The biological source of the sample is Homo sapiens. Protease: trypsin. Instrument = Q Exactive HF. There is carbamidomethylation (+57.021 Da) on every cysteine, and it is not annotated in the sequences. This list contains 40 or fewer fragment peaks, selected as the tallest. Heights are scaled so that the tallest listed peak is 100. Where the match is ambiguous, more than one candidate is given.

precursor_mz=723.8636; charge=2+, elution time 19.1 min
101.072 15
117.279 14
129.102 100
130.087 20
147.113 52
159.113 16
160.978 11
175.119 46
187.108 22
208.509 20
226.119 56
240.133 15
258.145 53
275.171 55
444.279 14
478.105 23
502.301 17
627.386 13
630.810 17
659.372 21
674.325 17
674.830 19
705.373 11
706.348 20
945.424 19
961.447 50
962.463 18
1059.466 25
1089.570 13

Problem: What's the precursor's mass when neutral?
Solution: 1445.713 Da = 2 × (m/z − 1.00728).

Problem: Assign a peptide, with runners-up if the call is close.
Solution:
1) VSGNKTDQDNIQK 99%

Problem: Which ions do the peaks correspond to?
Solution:
147.113,y1
275.171,y2
502.301,y4
961.447,y8
630.810,y11²⁺
674.325,y12²⁺
187.108,b2
945.424,b9
1059.466,b10
129.102,y1-H2O
130.087,y1-NH3
258.145,y2-NH3
226.119,b3-H2O
159.113,a2
101.072,immonium Q
674.830,y12²⁺+i

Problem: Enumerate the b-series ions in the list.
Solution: b2, b9 and b10.

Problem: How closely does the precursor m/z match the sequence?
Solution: Against the calculated m/z of 723.8628, the error is +1.1 ppm.